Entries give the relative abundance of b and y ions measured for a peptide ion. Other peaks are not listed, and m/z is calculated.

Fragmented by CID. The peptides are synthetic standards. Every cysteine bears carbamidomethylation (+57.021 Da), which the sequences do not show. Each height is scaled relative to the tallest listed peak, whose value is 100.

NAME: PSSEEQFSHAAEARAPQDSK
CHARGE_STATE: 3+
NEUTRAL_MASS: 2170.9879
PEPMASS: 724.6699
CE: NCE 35
1598.719	1 "b15",
1527.682	1 "b14",
1514.735	1 "y14",
1371.581	1 "b13",
1367.666	1 "y13",
1300.544	4 "b12",
1280.634	1 "y12",
1171.501	1 "b11",
1143.575	2 "y11",
1100.464	2 "b10",
1072.538	3 "y10",
1029.427	8 "b9",
1001.501	3 "y9",
994.459	38 "y18++",
969.932	100 "b18++",
892.368	1 "b8",
886.422	19 "y16++",
872.458	3 "y8",
848.390	1 "b16++",
821.900	13 "y15++",
805.336	3 "b7",
801.421	1 "y7",
799.863	5 "b15++",
764.345	3 "b14++",
757.871	14 "y14++",
686.294	4 "b13++",
684.337	14 "y13++",
658.268	7 "b6",
650.776	1 "b12++",
645.320	3 "y6",
640.821	9 "y12++",
586.254	1 "b11++",
574.283	3 "y5",
572.291	5 "y11++",
550.736	3 "b10++",
536.773	2 "y10++",
530.209	3 "b5",
515.217	2 "b9++",
501.254	2 "y9++",
477.230	1 "y4",
436.733	6 "y8++",
401.214	3 "y7++",
401.167	3 "b4",
349.172	1 "y3",
323.164	1 "y6++",
272.124	1 "b3",
234.145	10 "y2"

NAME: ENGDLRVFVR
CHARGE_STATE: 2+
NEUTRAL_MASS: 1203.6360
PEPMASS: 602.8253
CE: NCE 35
1075.601	2 "y9",
1030.532	13 "b9",
961.558	1 "y8",
931.463	5 "b8",
904.536	2 "y7",
789.509	4 "y6",
784.395	2 "b7",
685.326	3 "b6",
676.425	1 "y5",
538.304	36 "y9++",
520.324	10 "y4",
481.283	3 "y8++",
466.235	4 "b8++",
452.772	5 "y7++",
421.256	6 "y3",
416.141	1 "b4",
395.258	100 "y6++",
343.167	31 "b6++",
301.114	2 "b3",
274.187	2 "y2",
244.093	2 "b2",
175.119	5 "y1"

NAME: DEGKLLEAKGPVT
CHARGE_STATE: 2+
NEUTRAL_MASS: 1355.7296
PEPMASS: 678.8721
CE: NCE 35
1241.710	1 "y12",
1237.679	1 "b12",
1138.610	1 "b11",
1112.667	3 "y11",
1055.646	2 "y10",
1041.557	9 "b10",
984.536	28 "b9",
927.551	54 "y9",
856.441	28 "b8",
814.467	56 "y8",
785.404	35 "b7",
701.383	33 "y7",
656.361	52 "b6",
621.359	92 "y12++",
619.343	100 "b12++",
572.340	42 "y6",
569.809	4 "b11++",
556.837	52 "y11++",
543.277	41 "b5",
528.327	9 "y10++",
521.282	4 "b10++",
501.303	21 "y5",
464.279	1 "y9++",
430.193	17 "b4",
393.206	1 "b7++",
373.208	12 "y4",
351.195	1 "y7++",
316.187	3 "y3",
302.098	3 "b3",
245.077	3 "b2",
219.134	1 "y2"